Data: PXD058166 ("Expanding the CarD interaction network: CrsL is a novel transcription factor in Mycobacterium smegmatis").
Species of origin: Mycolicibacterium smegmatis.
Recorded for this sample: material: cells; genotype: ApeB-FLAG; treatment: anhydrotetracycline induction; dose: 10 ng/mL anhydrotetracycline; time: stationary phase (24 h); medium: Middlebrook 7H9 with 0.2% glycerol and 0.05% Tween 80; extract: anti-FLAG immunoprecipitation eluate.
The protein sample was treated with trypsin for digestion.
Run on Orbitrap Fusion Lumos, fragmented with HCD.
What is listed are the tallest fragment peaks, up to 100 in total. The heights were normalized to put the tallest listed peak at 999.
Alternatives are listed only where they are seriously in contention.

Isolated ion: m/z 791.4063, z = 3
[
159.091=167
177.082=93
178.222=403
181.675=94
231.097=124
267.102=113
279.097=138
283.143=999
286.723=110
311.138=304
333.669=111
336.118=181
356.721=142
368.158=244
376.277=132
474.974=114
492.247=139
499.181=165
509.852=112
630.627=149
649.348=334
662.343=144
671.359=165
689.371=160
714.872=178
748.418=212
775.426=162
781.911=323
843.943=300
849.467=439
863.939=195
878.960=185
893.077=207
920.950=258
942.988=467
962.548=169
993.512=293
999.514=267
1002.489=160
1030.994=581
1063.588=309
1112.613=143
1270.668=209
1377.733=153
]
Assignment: GVTETGAASGLSASAISHIESSALR, 90%
Modifications: none
Error: -0.4 ppm
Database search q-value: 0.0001
Order taken from the database: G1-E4, G6-A7, A8-L11, S14-I16, S17-H18, E20-R25
Explained peaks:
y(6): 662.343
y(7): 775.426
y(9): 999.514
y(12): 1270.668
y(13)++: 671.359
y(14)++: 714.872
y(18)++: 878.960
y(20)++: 942.988
y(21)++: 993.512